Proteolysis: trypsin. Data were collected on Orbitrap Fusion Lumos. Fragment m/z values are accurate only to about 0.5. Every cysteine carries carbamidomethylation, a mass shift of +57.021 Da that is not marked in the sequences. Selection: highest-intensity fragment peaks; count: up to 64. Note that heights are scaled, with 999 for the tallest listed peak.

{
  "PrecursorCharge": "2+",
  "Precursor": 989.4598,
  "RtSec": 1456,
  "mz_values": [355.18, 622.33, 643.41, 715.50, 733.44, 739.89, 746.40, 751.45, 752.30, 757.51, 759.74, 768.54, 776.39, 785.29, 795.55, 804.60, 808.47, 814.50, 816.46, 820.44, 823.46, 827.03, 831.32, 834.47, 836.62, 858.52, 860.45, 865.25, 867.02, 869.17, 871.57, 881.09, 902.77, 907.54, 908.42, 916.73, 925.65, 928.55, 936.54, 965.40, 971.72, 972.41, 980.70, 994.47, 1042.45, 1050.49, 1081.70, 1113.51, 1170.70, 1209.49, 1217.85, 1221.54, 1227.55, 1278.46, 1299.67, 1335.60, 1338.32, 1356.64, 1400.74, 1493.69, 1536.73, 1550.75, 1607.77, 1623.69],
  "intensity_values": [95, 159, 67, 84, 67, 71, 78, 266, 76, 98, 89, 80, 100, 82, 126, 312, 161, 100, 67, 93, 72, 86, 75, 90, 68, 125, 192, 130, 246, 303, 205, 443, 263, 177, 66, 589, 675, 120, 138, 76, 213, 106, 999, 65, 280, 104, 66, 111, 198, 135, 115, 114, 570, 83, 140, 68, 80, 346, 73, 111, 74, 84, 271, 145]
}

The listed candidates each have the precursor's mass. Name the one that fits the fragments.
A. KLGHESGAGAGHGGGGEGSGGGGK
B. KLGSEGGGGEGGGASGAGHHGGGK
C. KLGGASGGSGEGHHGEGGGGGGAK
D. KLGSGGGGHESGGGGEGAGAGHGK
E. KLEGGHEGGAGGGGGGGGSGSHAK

E, peptide KLEGGHEGGAGGGGGGGGSGSHAK. Matched b and y ions by option: 6 for A, 4 for B, 9 for C, 8 for D and 32 for E.

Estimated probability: 99%
Assigned peaks: 355.18: y3 | 643.41: y7 | 757.51: y9 | 814.50: y10 | 871.57: y11 | 928.55: y12 | 1042.45: y14 | 1113.51: y15 | 1170.70: y16 | 1227.55: y17 | 1356.64: y18 | 1493.69: y19 | 1550.75: y20 | 1607.77: y21 | 804.60: y21 2+ | 869.17: y22 2+ | 925.65: y23 2+ | 622.33: b6 | 751.45: b7 | 808.47: b8 | 865.25: b9 | 936.54: b10 | 1050.49: b12 | 1221.54: b15 | 1278.46: b16 | 1335.60: b17 | 1536.73: b20 | 1623.69: b21 | 881.09: b22 2+ | 795.55: y21-H2O 2+ | 733.44: b7-H2O | 965.40: a11 | 916.73: b23 2+ or y23-H2O 2+ | 980.70: prec-H2O 2+ | 752.30: b7 M+1